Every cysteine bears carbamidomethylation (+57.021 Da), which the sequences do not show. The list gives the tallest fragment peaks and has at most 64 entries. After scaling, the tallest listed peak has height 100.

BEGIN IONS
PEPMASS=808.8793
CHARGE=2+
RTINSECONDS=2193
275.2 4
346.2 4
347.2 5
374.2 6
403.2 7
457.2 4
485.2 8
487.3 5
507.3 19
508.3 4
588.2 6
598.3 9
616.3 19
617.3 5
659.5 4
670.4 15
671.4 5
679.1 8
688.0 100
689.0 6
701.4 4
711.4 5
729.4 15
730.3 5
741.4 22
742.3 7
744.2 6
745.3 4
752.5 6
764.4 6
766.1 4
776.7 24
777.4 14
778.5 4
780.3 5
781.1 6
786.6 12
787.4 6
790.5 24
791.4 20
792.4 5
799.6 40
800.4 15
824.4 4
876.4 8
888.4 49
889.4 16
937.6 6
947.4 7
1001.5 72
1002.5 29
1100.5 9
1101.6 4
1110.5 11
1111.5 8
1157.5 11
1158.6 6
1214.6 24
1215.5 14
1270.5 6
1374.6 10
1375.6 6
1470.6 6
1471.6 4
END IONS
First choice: LECGGVIM[+15.9949]AYCSLK
Match probability: 99%
Modified residues: oxidation on M8
Theoretical neutral mass: 1615.7408 Da
Precursor mass error: +2.0 ppm
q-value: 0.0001
Neutral mass: 1615.744 Da
Order taken from the database: S12-L13
Fragment assignments:
347.2 y3
507.3 y4
670.4 y5
741.4 y6
888.4 y7
1001.5 y8
1100.5 y9
1157.5 y10
1214.6 y11
1374.6 y12
688.0 y12²⁺
752.5 y13²⁺
403.2 b3
616.3 b6
729.4 b7
876.4 b8
947.4 b9
1110.5 b10
1270.5 b11
1470.6 b13
598.3 b6-H2O
711.4 b7-H2O
588.2 a6
701.4 a7
799.6 prec-H2O²⁺
508.3 y4+i
617.3 b6+i
671.4 y5+i
730.3 b7+i
742.3 y6+i
889.4 y7+i
1002.5 y8+i
1101.6 y9+i
1111.5 b10+i
1158.6 y10+i
1215.5 y11+i
1375.6 y12+i
1471.6 b13+i

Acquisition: Experimental condition: run type: standard; material: synthetic tryptic peptide pool. Spectra were acquired by CID fragmentation; the instrument was Orbitrap Fusion ETD. Fragment m/z values are accurate only to about 0.5. Sample: chemically synthesised peptides.